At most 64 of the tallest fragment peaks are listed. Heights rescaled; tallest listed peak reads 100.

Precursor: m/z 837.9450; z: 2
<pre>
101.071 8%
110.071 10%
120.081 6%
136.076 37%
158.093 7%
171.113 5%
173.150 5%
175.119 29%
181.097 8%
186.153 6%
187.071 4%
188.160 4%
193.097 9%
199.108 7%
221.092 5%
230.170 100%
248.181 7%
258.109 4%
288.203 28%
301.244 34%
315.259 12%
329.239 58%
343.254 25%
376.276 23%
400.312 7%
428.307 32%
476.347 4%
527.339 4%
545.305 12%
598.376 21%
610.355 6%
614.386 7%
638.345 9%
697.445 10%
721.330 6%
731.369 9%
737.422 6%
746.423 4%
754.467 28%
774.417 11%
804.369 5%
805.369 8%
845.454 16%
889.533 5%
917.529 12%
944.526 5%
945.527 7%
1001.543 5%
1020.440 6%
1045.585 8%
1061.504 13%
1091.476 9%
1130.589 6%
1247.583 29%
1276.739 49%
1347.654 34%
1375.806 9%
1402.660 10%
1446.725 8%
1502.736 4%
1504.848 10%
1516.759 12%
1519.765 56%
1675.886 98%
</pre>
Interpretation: (+229.16)-VVWC(+57.02)AVGEQELR
Assignment confidence: almost certain
Elemental formula: C71[13C]4H120N19[15N]O21S | Precursor error: -0.5 ppm | Share of listed intensity explained: 40% | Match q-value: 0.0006 | Protein match: Lactotransferrin (LTF, P02788) | Protein positions: 364-375 | Neutral mass: 1673.875 Da
What each peak is: {"imm Q": 101.071, "y1-NH3": 158.093, "y1": 175.119, "cleaved tag": 230.170, "y2": 288.203, "a1": 301.244, "b1": 329.239, "a2": 400.312, "b2": 428.307, "y4": 545.305, "b3": 614.386, "y6": 731.369, "a4": 746.423, "b4": 774.417, "b5": 845.454, "b6": 944.526, "b7": 1001.543, "y9": 1061.504, "b8": 1130.589, "y10": 1247.583}

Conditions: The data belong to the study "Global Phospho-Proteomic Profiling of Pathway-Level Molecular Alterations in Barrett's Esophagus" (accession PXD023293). Derived from Homo sapiens. Recorded for this sample: material: esophageal biopsy; multiplexed: Barrett's esophagus, paired adjacent normal and non-Barrett's control biopsies. Peptides were produced with trypsin as the protease. Acquisition was done on Q Exactive HF-X. Processing: isotope clusters collapsed and converted to charge 1; other peaks left as measured.